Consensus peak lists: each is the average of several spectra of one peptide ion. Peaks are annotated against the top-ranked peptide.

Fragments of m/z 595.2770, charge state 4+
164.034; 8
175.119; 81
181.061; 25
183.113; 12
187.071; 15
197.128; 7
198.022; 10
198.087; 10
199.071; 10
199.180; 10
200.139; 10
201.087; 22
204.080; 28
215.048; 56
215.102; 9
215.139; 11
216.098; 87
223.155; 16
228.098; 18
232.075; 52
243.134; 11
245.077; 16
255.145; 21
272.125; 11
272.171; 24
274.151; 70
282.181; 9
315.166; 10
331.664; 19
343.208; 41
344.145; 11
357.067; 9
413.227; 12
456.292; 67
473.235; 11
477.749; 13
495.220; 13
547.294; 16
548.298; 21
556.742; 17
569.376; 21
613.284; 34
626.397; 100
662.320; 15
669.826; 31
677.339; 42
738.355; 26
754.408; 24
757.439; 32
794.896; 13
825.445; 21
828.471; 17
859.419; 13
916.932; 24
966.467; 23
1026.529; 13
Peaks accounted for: y_1 +R at 175.119, y_4 +TRD at 547.294, y_4++ at 274.151, y_5 +D at 662.320, y_5++ at 331.664, y_9++ at 556.742, y_10++ +I at 613.284, y_11++ +I at 669.826, y_12++ +H at 738.355, y_13++ +L at 794.896, y_14++ +E at 859.419, y_15++ +D at 916.932, y_16++ +V at 966.467, b_2 +AC[+57.0215] at 232.075, a_2 at 204.080, internal SQV at 315.166, internal VDE at 344.145, internal DELH at 495.220
Assignment: AC[+57.0215]SQVDELHIIMGFDDTRDR
Match probability: 99%
Competing matches: none
Chemical formula: C98H156N30O35S2
Calculated mass: 2377.0791 Da
Explained intensity: 36%
Bond coverage: 12 of 19
Protein: Trifunctional NAD biosynthesis/regulator protein NadR (nadR, P27278)
Residues: 87-106

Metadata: Sample origin: Escherichia coli. Fragmentation mode: HCD.